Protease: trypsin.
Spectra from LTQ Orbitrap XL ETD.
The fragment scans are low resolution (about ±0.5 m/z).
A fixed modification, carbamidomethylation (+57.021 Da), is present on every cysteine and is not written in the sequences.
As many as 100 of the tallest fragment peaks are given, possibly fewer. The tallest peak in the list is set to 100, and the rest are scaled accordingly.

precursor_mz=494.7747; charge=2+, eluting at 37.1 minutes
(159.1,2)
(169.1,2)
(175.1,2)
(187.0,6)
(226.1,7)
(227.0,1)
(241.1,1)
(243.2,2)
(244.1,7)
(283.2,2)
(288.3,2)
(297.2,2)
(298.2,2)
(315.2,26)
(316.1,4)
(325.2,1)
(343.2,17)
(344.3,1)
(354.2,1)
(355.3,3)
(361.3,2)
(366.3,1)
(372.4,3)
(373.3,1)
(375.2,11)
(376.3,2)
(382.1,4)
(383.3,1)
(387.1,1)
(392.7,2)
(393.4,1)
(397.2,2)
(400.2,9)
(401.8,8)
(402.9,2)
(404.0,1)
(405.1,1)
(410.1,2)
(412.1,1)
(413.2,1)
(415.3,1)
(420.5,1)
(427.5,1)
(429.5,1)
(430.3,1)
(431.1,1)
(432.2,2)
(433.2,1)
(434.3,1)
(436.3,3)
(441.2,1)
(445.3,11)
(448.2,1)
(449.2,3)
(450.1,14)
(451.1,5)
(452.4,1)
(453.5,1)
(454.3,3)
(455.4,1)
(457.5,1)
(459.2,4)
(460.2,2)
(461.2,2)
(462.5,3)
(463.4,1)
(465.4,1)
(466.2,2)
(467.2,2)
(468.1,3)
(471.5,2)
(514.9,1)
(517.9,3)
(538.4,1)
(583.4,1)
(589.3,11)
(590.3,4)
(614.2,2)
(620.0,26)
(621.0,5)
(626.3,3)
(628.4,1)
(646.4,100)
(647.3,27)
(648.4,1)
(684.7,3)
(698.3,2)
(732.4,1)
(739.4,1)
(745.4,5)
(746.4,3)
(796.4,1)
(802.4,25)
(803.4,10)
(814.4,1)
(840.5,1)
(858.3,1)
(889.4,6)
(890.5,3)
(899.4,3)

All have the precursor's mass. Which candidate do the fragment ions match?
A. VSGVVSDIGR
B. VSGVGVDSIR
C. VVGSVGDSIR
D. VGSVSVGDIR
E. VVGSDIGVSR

The answer is B. Count the b and y ions that match: 13 for A, 17 for B, 9 for C, 13 for D and 8 for E.

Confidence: very strong
Peaks accounted for: 175.1 is y1, 288.3 is y2, 375.2 is y3, 589.3 is y5, 646.4 is y6, 745.4 is y7, 802.4 is y8, 401.8 is y8²⁺, 889.4 is y9, 445.3 is y9²⁺, 187.0 is b2, 244.1 is b3, 343.2 is b4, 400.2 is b5, 226.1 is b3-H2O, 382.1 is b5-H2O, 315.2 is a4, 376.3 is y3+i, 383.3 is b5-H2O+i, 590.3 is y5+i, 647.3 is y6+i, 746.4 is y7+i, 803.4 is y8+i, 890.5 is y9+i